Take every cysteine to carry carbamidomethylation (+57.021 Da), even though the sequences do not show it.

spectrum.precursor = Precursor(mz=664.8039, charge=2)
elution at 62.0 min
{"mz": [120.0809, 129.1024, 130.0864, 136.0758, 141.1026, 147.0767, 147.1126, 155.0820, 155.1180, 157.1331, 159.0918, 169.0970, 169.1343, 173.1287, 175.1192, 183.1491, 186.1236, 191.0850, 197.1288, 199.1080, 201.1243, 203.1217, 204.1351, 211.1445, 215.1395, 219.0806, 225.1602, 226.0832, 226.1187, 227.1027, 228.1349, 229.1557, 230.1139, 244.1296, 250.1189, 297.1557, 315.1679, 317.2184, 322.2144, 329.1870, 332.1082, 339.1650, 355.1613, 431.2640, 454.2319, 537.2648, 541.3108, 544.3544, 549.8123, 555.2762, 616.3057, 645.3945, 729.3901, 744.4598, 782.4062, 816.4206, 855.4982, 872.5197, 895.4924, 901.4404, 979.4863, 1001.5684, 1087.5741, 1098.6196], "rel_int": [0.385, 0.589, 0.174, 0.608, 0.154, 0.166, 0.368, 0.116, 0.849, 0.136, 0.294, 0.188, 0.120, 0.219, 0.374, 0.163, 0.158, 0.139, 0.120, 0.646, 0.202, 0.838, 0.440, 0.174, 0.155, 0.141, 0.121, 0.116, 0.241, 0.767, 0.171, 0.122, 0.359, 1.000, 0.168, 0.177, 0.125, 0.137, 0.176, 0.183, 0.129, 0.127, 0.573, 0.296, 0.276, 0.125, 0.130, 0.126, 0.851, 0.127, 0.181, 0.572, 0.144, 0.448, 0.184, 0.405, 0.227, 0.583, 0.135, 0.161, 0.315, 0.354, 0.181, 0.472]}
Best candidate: MSMYSLASEGPR (90%)
PTMs: none | Molecular formula: C55H89N15O19S2 | Theoretical neutral mass: 1327.5901 Da | Intensity explained: 13% | Bond coverage: 6 of 11 | Source protein: chitin synthase (SEUCBS140593_001144, A0ABP0AVP1) | Observed mass: 1327.593 Da | Residues whose order the peaks leave open: M1-S2, A7-P11
Fragment annotation:
| m/z | ion |
|---|---|
| 136.0758 | Imm-Y |
| 175.1192 | y1 |
| 191.0850 | a2 |
| 219.0806 | b2 |
| 332.1082 | b3-H2O |
| 616.3057 | y6 |
| 729.3901 | y7 |
| 816.4206 | y8 |
| 979.4863 | y9 |

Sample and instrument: The sample comes from Sporothrix sp. Enzyme: trypsin. Mass spectrometer: Orbitrap Exploris 480. Fragmentation method: HCD.